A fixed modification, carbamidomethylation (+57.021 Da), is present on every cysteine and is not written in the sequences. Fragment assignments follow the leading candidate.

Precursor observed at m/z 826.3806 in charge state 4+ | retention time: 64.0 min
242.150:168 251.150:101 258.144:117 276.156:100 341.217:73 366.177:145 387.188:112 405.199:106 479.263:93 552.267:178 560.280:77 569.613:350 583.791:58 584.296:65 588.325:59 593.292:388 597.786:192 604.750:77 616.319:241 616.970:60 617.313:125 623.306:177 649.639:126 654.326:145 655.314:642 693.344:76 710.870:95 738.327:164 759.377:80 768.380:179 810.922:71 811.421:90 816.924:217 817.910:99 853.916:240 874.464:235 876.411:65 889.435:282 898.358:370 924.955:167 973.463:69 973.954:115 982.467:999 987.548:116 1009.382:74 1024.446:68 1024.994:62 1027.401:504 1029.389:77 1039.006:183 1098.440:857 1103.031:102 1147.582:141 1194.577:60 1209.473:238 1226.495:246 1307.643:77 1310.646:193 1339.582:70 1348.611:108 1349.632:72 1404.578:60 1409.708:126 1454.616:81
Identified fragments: 276.156 y2 +EK, 405.199 y3 +E, 552.267 y4 +F, 623.306 y5 +A, 738.327 y6 +D, 898.358 y7 +C, 1027.401 y8 +E, 1098.440 y9 +A, 1226.495 y10 +Q, 1339.582 y11 +L, 1454.616 y12 +D, 251.150 b2 +HI, 366.177 b3 +D, 479.263 b4 +I, 616.319 b5 +H, 1194.577 b10, 597.786 b10(2+), 1307.643 b11 +I, 654.326 b11(2+), 710.870 b12(2+) +L, 768.380 b13(2+) +D, 853.916 b15(2+) +GN, 569.613 b15(3+), 889.435 b16(2+) +A, 593.292 b16(3+), 924.955 b17(2+) +A, 616.970 b17(3+), 982.467 b18(2+) +D, 655.314 b18(3+), 1039.006 b19(2+) +L, 1103.031 b20(2+) +Q, 759.377 b21(3+) +A, 258.144 y2-H2O, 387.188 y3-H2O, 1209.473 y10-NH3, 604.750 y10-H2O(2+), 973.463 b18-H2O(2+), 973.954 b18-NH3(2+), 588.325 a5, 242.150 internal-LQ
Likeliest peptide: HIDIHPENTHILDGNAADLQAECDAFEEK, 99%
PTMs: only the fixed ones; Molecular formula: C140H212N40O51S; Calculated monoisotopic mass: 3301.4946 Da; Mass error: -0.4 ppm; Bonds covered: 21 of 28; From protein: Glucosamine-6-phosphate deaminase 1 (Gnpda1, O88958); Residues: 96-124; Species: Mus musculus; Precursor neutral mass: 3301.493 Da; Order not shown by the fragments: H1-I2, P6-H10, G14-N15, E28-K29

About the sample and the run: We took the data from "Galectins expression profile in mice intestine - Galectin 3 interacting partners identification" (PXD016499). Origin (species): Mus musculus. Sample conditions: strain: C57BL/6; material: jejunum enterocytes. Digestion protease: trypsin. The peptide ions were fragmented by HCD.